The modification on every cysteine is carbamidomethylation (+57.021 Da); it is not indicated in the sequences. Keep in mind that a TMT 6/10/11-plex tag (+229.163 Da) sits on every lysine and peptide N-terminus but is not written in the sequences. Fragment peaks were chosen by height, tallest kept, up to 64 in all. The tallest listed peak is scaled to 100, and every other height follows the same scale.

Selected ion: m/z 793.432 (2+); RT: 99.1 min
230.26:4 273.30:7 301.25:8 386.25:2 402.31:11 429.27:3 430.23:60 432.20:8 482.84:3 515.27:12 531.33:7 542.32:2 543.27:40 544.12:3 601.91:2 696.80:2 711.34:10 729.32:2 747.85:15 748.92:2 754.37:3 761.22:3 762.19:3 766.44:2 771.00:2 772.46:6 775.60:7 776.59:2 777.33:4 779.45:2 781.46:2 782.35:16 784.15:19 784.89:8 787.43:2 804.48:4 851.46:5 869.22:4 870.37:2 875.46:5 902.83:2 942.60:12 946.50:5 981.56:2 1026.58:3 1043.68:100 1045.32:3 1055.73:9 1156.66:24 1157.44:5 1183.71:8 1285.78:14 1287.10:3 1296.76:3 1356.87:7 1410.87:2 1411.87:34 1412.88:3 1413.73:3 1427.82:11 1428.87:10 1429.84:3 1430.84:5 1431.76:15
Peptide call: AQ(+0.98)LPAACIQIDR - 99%
Modified residues: deamidation on Q2
Elemental formula: C65[13C]4H117N18[15N]O21S
Bond coverage: 11 of 11
Source protein: Autophagy-related protein 27 (PAPYR_4120, A0ABQ8UKJ7)
Neutral mass: 1584.849 Da
Order not fixed by the main ion series: none
Fragment ions:
b1: 301.25
y3-NH3: 386.25
a2: 402.31
b2: 430.23
a3: 515.27
y4: 531.33
b3: 543.27
b3 isotope: 544.12
b5: 711.34
b6: 782.35
prec-H2O 2+: 784.15
y6-NH3: 787.43
y6: 804.48
y7: 875.46
b7: 942.60
y8: 946.50
y9-NH3: 1026.58
y9: 1043.68
b8: 1055.73
y10: 1156.66
b9: 1183.71
y11: 1285.78
b10: 1296.76
b11: 1411.87
b11 isotope: 1412.88

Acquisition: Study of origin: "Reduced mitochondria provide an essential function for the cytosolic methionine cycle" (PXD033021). Material from Paratrimastix pyriformis was analysed. Experimental condition: material: cells; tmt channels: differential centrifugation subcellular fractions (LOPIT). Digestion protease: trypsin. Peptides were fragmented with CID and the spectra were recorded on Orbitrap Fusion. Expect fragment mass errors of up to 0.5 m/z.